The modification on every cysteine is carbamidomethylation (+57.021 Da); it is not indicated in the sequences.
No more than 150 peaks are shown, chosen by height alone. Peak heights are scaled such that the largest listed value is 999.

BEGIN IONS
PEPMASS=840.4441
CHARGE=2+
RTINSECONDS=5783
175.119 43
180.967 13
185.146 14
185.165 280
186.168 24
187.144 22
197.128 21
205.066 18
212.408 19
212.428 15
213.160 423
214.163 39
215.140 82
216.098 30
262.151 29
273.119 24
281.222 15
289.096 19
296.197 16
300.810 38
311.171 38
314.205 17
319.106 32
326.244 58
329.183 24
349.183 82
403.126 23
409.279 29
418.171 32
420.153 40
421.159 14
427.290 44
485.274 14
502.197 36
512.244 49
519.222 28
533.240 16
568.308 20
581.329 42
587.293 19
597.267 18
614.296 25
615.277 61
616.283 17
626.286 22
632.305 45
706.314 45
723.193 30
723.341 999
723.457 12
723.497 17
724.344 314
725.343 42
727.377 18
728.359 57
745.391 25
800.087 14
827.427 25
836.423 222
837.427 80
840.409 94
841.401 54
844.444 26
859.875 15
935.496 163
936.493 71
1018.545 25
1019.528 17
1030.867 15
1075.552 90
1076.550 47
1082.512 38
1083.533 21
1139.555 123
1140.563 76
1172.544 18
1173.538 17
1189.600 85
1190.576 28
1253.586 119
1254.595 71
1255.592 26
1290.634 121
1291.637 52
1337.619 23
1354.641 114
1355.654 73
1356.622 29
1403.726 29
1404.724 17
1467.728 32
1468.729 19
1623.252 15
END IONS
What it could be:
#1 LVITNGM[Oxidation]VIPNYSSR 99%
Molecular formula: C73H122N20O23S; Error: +1.4 ppm; Intensity explained: 83%; Protein: Urocanate hydratase (Uroc1, D3ZIC2); Location: 174-188; Protein's organism: Rattus norvegicus; Stretches of unproven order: L1-V2, G6-M7
Explained peaks: 723.34 (y6); 213.16 (b2); 724.34 (y6 iso1); 185.17 (a2); 836.42 (y7); 935.50 (y8); 1139.56 (y10); 1290.63 (y12-CH4SO); 1253.59 (y11); 1354.64 (y12); 1075.55 (y10-CH4SO); 1189.60 (y11-CH4SO); 215.14 (internal IT); 349.18 (y3); 837.43 (y7 iso1); 1140.56 (y10 iso1); 1355.65 (y12 iso1); 936.49 (y8 iso1); 1254.60 (y11 iso1); 326.24 (b3); 728.36 (b7-NH3); 1291.64 (y12-CH4SO iso1); 512.24 (y4); 1076.55 (y10-CH4SO iso1); 706.31 (y6-NH3); 427.29 (b4); 175.12 (y1); 581.33 (b6-NH3); 725.34 (y6 iso2); 420.15 (internal TNGM[Oxidation]); 214.16 (b2 iso1); 311.17 (internal ITN-H2O); 319.11 (internal NGM[Oxidation]); 1467.73 (y13); 216.10 (internal TN); 262.15 (y2); 1403.73 (y13-CH4SO); 409.28 (b4-H2O); 1255.59 (y11 iso2); 745.39 (b7); 827.43 (b8-NH3); 186.17 (a2 iso1); 329.18 (internal ITN); 273.12 (internal TNG); 1337.62 (y12-NH3); 626.29 (y5); 187.14 (internal IT-CO); 197.13 (internal IT-H2O); 1468.73 (y13 iso1); 205.07 (internal GM[Oxidation]); 727.38 (b7-H2O); 314.21 (internal VIT); 1404.72 (y13-CH4SO iso1); 296.20 (internal VIT-H2O); 421.16 (internal TNGM[Oxidation] iso1)

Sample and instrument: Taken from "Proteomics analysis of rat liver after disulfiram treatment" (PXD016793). The sample under study is from Rattus norvegicus. Sample details: strain: Sprague-Dawley; material: liver; treatment: disulfiram; dose: 100 mg/kg body weight; medium: standard diet; time: 12 weeks. The enzyme used for digestion was trypsin. Spectra were recorded on Q Exactive using HCD fragmentation.